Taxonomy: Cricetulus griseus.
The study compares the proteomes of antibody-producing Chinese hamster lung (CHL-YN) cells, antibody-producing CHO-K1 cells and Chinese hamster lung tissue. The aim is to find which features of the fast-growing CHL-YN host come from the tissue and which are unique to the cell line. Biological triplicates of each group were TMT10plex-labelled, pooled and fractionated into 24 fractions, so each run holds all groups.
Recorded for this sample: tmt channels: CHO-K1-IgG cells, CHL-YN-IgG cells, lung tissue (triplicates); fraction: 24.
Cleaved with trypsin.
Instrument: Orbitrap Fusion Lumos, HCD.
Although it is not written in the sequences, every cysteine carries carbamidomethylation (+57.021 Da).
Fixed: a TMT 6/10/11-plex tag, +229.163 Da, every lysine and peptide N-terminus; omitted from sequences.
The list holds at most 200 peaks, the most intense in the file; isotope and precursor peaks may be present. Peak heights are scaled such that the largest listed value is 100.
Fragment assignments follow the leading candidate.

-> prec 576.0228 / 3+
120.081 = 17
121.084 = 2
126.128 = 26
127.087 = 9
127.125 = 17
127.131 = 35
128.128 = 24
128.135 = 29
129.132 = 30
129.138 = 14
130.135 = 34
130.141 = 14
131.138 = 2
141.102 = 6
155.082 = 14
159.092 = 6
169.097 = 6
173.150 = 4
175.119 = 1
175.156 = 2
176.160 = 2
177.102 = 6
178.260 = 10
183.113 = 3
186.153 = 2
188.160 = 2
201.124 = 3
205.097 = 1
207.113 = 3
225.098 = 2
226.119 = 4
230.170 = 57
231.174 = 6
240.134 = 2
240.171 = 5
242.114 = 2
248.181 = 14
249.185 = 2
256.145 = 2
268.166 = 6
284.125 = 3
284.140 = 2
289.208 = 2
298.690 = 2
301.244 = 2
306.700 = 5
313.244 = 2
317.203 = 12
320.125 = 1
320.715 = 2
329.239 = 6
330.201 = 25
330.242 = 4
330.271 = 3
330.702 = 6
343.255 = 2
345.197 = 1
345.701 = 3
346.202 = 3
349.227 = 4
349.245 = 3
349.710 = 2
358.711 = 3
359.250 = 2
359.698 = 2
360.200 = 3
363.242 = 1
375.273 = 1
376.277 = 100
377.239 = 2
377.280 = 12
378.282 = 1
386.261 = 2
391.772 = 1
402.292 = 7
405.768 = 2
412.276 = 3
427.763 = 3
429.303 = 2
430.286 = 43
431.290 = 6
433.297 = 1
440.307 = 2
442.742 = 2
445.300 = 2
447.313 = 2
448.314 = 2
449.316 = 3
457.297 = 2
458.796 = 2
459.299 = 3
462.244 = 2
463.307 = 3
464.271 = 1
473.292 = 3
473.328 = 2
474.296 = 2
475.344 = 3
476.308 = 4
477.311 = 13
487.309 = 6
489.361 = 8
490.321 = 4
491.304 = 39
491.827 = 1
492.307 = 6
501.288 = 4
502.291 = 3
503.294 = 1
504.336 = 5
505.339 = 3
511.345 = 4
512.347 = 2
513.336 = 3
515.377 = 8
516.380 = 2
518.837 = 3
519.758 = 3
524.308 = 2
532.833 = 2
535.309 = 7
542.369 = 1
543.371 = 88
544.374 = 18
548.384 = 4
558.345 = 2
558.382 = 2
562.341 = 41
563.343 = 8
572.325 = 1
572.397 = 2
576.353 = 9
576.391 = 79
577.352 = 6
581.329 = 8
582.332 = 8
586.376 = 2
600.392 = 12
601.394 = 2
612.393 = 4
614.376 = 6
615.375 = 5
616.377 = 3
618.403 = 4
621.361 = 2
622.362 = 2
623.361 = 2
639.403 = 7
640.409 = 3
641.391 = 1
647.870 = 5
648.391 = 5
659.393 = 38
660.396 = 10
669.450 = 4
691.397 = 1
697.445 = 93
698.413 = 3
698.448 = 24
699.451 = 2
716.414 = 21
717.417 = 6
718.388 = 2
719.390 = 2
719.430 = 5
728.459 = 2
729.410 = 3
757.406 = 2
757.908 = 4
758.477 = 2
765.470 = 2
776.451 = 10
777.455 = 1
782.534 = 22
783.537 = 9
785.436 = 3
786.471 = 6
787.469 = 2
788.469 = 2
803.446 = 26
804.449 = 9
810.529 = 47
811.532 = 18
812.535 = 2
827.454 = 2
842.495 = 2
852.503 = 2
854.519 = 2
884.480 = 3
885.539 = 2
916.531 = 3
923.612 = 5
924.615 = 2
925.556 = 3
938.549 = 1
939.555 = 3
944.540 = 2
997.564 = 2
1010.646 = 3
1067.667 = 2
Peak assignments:
- 376.277: y1
- 491.304: y2
- 562.341: y3
- 659.393: y4
- 330.201: y4(2+)
- 716.414: y5
- 358.711: y5(2+)
- 803.446: y6
- 916.531: y7
- 317.203: b1
- 430.286: b2
- 543.371: b3
- 697.445: b5
- 810.529: b6
- 923.612: b7
- 1010.646: b8
- 1067.667: b9
- 359.250: y1-NH3
- 473.292: y2-H2O
- 785.436: y6-H2O
- 535.309: y9-NH3(2+)
- 412.276: b2-H2O
- 289.208: a1
- 402.292: a2
- 515.377: a3
- 669.450: a5
- 782.534: a6
- 127.087: internal-PG-CO
- 141.102: internal-PA-CO
- 155.082: internal-PG
- 169.097: internal-PA
- 183.113: internal-LS-H2O
- 201.124: internal-LS
- 226.119: internal-GPA
- 242.114: internal-SGP
- 268.166: internal-LPG
- 284.125: internal-PAD
- 230.170: whole tag
- 126.128: reporter
- 127.125: reporter
- 127.131: reporter
- 128.128: reporter
- 128.135: reporter
- 129.132: reporter
- 129.138: reporter
- 130.135: reporter
- 130.141: reporter
- 131.138: reporter
- 231.174: whole tag iso1
- 330.702: y4(2+) iso1
- 377.280: y1 iso1
- 378.282: y1 iso2
- 431.290: b2 iso1
- 474.296: y2-H2O iso1
- 492.307: y2 iso1
- 516.380: a3 iso1
- 544.374: b3 iso1
- 563.343: y3 iso1
- 660.396: y4 iso1
- 698.448: b5 iso1
- 699.451: b5 iso2
- 717.417: y5 iso1
- 783.537: a6 iso1
- 804.449: y6 iso1
- 811.532: b6 iso1
- 812.535: b6 iso2
- 924.615: b7 iso1
Putative peptide: SLLPGLLSGPADK
Confidence: 0.99
Monoisotopic mass: 1725.0442 Da; Intensity explained: 69%; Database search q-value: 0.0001; From protein: Enhancer of mRNA-decapping protein 4 (Edc4, A0A9J7FMR8); Taxon: Cricetulus griseus; Residues whose order the peaks leave open: P4-G5